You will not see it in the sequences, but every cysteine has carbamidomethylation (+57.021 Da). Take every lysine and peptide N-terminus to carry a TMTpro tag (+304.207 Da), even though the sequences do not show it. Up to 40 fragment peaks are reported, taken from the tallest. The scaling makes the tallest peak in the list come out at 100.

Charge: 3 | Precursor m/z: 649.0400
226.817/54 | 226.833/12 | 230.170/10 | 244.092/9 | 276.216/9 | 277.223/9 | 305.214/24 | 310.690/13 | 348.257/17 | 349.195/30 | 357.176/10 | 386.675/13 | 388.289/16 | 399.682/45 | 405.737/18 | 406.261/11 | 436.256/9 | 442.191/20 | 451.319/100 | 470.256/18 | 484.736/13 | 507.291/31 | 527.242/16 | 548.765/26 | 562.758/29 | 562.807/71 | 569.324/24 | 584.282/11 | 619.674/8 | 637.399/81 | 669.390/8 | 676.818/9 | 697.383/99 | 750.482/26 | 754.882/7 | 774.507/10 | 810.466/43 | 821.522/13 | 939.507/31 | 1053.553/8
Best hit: TYQIENAALWK
Assignment confidence: 99%
Mods: only the fixed ones; Elemental formula: C78[13C]14H143N17[15N]4O24; Theoretical neutral mass: 1944.0966 Da; Precursor mass error: +0.8 ppm; Cleavages seen: 10 of 10; Observed mass: 1944.098 Da; Residues whose order the peaks leave open: none
Identified fragments:
mz,ion
451.32,y1
697.38,b3
637.40,y2
810.47,b4
939.51,b5
750.48,y3
569.32,b2
305.21,whole tag
310.69,y2-NH3++
821.52,y4
406.26,b1
357.18,internal IEN
244.09,internal EN
1053.55,b6
669.39,a3

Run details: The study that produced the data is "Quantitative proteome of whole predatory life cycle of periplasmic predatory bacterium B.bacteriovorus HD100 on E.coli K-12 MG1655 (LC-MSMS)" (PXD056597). Organism: Bdellovibrio bacteriovorus HD100. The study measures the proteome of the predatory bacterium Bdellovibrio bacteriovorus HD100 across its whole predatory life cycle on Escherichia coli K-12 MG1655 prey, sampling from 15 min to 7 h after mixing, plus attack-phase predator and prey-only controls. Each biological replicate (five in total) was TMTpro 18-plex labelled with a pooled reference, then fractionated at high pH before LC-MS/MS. Sample details: strain: HD100 and K-12 MG1655; material: cell pellet; genotype: wild type; medium: Ca/HEPES buffer. Proteins were digested with trypsin. Instrument: Orbitrap Fusion Lumos.